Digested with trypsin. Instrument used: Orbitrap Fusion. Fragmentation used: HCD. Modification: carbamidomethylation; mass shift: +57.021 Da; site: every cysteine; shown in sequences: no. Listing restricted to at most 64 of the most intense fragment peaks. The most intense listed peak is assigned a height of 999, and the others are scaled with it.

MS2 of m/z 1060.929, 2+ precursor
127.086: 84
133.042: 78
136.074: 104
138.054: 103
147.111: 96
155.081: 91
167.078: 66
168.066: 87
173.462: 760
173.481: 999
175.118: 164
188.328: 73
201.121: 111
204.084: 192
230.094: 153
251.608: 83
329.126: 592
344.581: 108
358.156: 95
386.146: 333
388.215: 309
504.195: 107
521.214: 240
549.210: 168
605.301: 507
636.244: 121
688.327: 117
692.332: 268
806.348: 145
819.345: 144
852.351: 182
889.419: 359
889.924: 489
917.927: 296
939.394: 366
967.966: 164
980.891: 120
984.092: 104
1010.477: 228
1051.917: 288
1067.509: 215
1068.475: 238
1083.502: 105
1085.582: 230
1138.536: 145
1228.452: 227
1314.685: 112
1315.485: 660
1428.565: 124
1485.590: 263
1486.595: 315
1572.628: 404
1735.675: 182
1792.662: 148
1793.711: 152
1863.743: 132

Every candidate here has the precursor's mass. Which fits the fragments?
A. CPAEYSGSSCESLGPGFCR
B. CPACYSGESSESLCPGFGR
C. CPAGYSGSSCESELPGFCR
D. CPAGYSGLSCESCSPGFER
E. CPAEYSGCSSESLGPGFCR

Candidate D. b and y ions matched: 5 for A, 4 for B, 10 for C, 17 for D and 5 for E.

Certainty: 99%
Assigned peaks:
175.118: y1
605.301: y5
692.332: y6
852.351: y7
939.394: y8
1228.452: y10
1315.485: y11
1428.565: y12
1485.590: y13
1572.628: y14
1735.675: y15
1863.743: y17
980.891: y18^2
329.126: b3
386.146: b4
549.210: b5
636.244: b6
806.348: b8
133.042: a1
230.094: a2
521.214: a5
1051.917: p-18^2
127.086: internal PG-28
155.081: internal PG
201.121: internal LS
136.074: imm(Y)
1486.595: y13 iso1